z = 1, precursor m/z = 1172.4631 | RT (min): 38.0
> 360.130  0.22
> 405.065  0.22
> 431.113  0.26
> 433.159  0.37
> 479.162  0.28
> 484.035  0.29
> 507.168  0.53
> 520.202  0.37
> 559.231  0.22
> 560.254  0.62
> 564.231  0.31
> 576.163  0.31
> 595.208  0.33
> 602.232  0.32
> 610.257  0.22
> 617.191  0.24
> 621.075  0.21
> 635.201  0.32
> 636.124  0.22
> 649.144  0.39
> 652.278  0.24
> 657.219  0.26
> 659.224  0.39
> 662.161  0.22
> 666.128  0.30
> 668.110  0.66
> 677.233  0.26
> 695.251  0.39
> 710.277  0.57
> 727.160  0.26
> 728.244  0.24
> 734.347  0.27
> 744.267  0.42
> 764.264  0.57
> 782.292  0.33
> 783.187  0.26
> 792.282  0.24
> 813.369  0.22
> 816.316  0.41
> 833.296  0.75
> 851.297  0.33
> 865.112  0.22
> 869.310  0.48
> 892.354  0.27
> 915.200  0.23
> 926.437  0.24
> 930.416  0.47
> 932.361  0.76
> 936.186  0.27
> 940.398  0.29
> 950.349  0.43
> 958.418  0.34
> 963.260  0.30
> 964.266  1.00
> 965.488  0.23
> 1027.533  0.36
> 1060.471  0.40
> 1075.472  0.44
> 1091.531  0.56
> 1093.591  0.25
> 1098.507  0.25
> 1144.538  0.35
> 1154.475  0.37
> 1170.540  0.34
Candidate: DEDFSTSSVW, 0.99
Chemical formula: C51H69N11O21
Intensity explained: 17%
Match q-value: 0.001
From protein: Histone-lysine N-methyltransferase SETDB1 (SETDB1, Q15047)
Protein's organism: Homo sapiens
Order taken from the database: D1-D3, S5-T6, V9-W10
Explained peaks: 507.168 = b4 | 677.233 = b6-18 | 695.251 = b6 | 764.264 = b7-18 | 782.292 = b7 | 813.369 = y7 | 851.297 = b8-18 | 869.310 = b8 | 950.349 = b9-18 | 1154.475 = precursor-18

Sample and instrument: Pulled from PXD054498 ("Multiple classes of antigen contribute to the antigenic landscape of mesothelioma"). The biological material was derived from Homo sapiens. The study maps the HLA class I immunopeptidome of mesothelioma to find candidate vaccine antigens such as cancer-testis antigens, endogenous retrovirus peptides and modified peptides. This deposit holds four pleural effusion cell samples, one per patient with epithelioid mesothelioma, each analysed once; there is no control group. Recorded for this sample: material: pleural effusion cells; clinical group: epithelioid malignant pleural mesothelioma; extract: HLA class I peptides (W6/32 immunoprecipitation). No protease was used to prepare these peptides. MS instrument: Bruker Daltonics timsTOF series.